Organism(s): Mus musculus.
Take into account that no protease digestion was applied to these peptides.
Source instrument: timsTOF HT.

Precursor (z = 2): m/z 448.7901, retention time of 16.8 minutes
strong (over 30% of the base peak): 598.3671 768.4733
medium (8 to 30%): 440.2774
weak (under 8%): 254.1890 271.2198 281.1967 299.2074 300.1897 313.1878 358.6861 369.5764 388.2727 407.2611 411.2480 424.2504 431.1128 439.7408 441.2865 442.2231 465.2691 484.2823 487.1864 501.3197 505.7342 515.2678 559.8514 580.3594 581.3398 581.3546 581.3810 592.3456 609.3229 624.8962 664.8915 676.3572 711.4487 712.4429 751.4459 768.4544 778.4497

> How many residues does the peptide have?
Its length is 8 residues.

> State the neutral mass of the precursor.
A neutral mass of 895.566 Da follows from (m/z − 1.00728) × 2.

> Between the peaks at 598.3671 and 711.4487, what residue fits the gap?
Gap 113.0816: leucine or isoleucine (L/I), residue mass 113.0841.

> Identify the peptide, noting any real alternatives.
- KGIPNVLR	0.99

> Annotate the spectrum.
- 281.1967: b3-H2O
- 299.2074: b3
- 440.2774: prec-NH3++
- 501.3197: y4
- 581.3398: y5-NH3
- 592.3456: b6-NH3
- 598.3671: y5
- 711.4487: y6
- 751.4459: y7-NH3
- 768.4733: y7

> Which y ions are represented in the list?
y4, y5, y6 and y7.

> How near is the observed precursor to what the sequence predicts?
The calculated value is m/z 448.7874, and the resulting error is +5.9 ppm.

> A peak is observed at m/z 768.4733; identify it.
Identity of m/z 768.4733: y7 - the last 7 residues (GIPNVLR), charge 1+.